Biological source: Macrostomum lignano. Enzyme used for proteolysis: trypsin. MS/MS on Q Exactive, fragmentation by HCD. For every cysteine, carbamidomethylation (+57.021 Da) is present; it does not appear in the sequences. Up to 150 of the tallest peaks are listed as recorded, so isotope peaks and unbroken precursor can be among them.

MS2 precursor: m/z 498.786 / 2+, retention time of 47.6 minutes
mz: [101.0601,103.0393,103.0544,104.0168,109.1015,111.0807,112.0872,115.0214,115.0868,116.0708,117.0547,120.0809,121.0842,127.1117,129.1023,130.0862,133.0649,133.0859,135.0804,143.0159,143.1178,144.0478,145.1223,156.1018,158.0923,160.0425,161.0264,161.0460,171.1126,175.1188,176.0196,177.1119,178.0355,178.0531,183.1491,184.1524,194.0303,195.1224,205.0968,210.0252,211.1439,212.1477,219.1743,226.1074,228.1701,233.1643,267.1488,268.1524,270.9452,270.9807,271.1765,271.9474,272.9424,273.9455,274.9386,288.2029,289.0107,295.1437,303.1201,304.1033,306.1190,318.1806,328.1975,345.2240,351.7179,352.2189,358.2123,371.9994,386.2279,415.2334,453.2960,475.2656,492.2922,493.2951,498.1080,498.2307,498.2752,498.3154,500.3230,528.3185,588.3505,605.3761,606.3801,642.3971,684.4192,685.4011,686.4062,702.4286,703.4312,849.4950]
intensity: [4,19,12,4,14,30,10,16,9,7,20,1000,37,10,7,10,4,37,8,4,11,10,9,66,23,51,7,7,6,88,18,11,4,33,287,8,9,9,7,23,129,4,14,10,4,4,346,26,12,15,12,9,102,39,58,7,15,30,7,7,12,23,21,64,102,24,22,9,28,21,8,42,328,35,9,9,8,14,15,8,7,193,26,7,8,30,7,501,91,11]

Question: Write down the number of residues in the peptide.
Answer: 8 residues.

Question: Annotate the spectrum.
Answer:
ion	m/z
y1	175.1188
y2	288.2029
y3	345.2240
y4	492.2922
y5	605.3761
y6	702.4286
y6^2+	351.7179
y7	849.4950
b2	295.1437
y1-NH3	158.0923
y2-NH3	271.1765
y3-NH3	328.1975
y4-NH3	475.2656
y5-NH3	588.3505
y6-NH3	685.4011
a2	267.1488
int(GL-CO)	143.1178
int(GL)	171.1126
int(PL-CO)	183.1491
int(FG)	205.0968
int(PL)	211.1439
int(LFG)	318.1806
int(FPL)	358.2123
int(PLFG)	415.2334
int(PLFGL)	528.3185
imm(R-NH3)	112.0872
imm(F)	120.0809
imm(F) 13C	121.0842
int(PL-CO) 13C	184.1524
int(PL) 13C	212.1477
a2 13C	268.1524
y6^2+ 13C	352.2189
y4 13C	493.2951
y5 13C	606.3801
y6-NH3 13C	686.4062
y6 13C	703.4312

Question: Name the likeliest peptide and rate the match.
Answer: FFPLFGLR
Est. probability: 0.99